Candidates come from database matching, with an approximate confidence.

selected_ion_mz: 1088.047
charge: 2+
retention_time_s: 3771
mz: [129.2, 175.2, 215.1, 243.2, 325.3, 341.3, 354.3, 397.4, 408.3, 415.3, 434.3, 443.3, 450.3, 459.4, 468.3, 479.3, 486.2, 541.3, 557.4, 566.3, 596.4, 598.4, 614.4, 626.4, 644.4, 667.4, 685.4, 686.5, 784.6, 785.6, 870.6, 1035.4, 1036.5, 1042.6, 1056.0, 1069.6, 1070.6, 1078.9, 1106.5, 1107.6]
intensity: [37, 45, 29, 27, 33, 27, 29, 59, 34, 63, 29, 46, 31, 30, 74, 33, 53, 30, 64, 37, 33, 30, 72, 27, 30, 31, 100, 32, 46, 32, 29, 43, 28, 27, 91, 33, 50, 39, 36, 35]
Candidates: no confident match
Measured neutral mass: 2174.079 Da

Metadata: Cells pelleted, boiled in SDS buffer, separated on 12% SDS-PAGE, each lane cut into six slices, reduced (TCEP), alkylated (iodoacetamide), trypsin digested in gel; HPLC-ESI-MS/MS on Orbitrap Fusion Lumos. Experimental condition: organism: Salmonella enterica serovar Typhimurium; material: cells; medium: M9CA medium with glucose. The digesting enzyme was trypsin. The data come from Orbitrap Fusion Lumos. Fragment m/z values are accurate only to about 0.5.